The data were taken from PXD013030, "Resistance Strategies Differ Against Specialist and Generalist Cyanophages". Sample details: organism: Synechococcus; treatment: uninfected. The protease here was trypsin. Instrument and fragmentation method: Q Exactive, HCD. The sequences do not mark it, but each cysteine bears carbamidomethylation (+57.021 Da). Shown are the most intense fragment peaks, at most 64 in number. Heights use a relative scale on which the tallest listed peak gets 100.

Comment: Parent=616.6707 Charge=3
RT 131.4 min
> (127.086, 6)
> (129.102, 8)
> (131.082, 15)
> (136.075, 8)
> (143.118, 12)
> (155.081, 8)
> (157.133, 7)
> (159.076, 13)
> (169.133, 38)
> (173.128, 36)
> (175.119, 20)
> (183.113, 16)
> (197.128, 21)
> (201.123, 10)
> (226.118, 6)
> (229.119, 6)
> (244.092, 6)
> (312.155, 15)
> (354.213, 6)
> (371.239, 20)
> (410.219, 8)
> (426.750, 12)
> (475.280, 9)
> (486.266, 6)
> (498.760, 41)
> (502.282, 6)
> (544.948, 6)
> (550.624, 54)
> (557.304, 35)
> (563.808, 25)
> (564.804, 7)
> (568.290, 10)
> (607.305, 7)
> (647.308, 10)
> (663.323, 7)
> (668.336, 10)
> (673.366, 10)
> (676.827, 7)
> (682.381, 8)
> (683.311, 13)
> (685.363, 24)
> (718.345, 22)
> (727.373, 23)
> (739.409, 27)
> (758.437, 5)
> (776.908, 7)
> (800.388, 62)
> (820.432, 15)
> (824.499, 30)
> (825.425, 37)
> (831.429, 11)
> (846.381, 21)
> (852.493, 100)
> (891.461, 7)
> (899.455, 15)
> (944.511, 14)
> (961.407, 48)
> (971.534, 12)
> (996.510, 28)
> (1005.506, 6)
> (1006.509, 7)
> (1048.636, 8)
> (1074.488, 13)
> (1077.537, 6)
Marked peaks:
| m/z | ion |
|---|---|
| 175.119 | y1 |
| 371.239 | y3 |
| 557.304 | y5 |
| 685.363 | y6 |
| 800.388 | y7 |
| 899.455 | y8 |
| 996.510 | y9 |
| 498.760 | y9++ |
| 486.266 | b4 |
| 682.381 | b6 |
| 739.409 | b7 |
| 852.493 | b8 |
| 426.750 | b8++ |
| 475.280 | b9++ |
| 354.213 | y3-NH3 |
| 668.336 | y6-NH3 |
| 312.155 | b3-H2O |
| 824.499 | a8 |
| 169.133 | int. PV-CO |
| 197.128 | int. PV |
| 244.092 | int. DQ |
What it could be:
  DTLRPVGLPVDQGEPVR	confident
Molecular formula: C80H134N24O26; Monoisotopic mass: 1846.9901 Da; Intensity explained: 48%; Bonds covered: 10 of 16; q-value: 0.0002; Stretches of unproven order: D1-R4, P5-V6, G13-E14, P15-V16
Looks chimeric with: SAIDYDVMYR, 2+, precursor 616.79. Ions: b2 159.076, y4 568.290, y6 846.381, y7 961.407, y8 1074.488